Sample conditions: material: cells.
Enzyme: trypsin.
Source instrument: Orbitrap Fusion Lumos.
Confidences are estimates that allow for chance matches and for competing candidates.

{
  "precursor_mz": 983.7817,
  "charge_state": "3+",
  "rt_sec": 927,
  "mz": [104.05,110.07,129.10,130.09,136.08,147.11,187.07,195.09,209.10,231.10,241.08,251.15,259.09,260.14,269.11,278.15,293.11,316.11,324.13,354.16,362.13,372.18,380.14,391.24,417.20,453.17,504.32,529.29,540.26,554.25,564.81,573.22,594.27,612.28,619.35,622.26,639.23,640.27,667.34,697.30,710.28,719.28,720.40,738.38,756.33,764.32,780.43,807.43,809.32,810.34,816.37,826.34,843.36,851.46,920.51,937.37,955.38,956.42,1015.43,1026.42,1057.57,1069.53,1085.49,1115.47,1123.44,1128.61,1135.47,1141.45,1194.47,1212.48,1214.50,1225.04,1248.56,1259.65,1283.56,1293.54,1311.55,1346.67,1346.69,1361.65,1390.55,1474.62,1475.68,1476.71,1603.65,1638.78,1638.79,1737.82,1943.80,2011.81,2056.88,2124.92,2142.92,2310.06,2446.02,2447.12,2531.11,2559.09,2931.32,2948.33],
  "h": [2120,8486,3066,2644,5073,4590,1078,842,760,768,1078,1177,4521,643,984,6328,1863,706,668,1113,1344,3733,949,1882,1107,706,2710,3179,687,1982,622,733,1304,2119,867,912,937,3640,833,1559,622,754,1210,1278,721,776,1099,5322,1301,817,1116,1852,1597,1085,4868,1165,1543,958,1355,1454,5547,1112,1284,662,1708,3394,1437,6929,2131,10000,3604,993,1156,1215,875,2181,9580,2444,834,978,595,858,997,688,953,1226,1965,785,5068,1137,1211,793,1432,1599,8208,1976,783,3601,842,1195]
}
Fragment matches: 147.11 is y1; 278.15 is y2; 391.24 is y3; 504.32 is y4; 619.35 is y5; 807.43 is y7; 920.51 is y8; 1057.57 is y9; 529.29 is y9++; 1128.61 is y10; 564.81 is y10++; 1259.65 is y11; 1346.69 is y12; 1638.79 is y14; 2310.06 is y21; 2447.12 is y22; 259.09 is b2; 372.18 is b3; 640.27 is b5; 697.30 is b6; 826.34 is b7; 955.38 is b8; 1026.42 is b9; 1141.45 is b10; 1212.48 is b11; 1311.55 is b12; 1474.62 is b13; 1603.65 is b14; 2142.92 is b19; 1115.47 is b20++; 2446.02 is b22; 2559.09 is b23; 129.10 is y1-H2O; 130.09 is y1-NH3; 260.14 is y2-H2O; 241.08 is b2-H2O; 354.16 is b3-H2O; 622.26 is b5-H2O; 937.37 is b8-H2O; 1123.44 is b10-H2O; 1194.47 is b11-H2O; 1293.54 is b12-H2O; 2011.81 is b18-H2O; 1214.50 is b22-H2O++; 231.10 is a2; 612.28 is a5; 1283.56 is a12; 2531.11 is a23; 187.07 is int GE; 195.09 is int HG; 209.10 is int AH; 251.15 is int HL; 269.11 is int MH; 293.11 is int YE; 316.11 is int GEE; 324.13 is int HGE; 362.13 is int YES-H2O; 380.14 is int YES; 417.20 is int LSTD; 453.17 is int HGEE; 104.05 is imm(M); 110.07 is imm(H); 136.08 is imm(Y)
Match: EELMHGEEADAVYESMAHLSTDLLMK - 99%
Modifications: none; Chemical formula: C125H197N31O45S3; Theoretical neutral mass: 2948.3242 Da; Cleavages seen: 24 of 25; Neutral mass: 2948.323 Da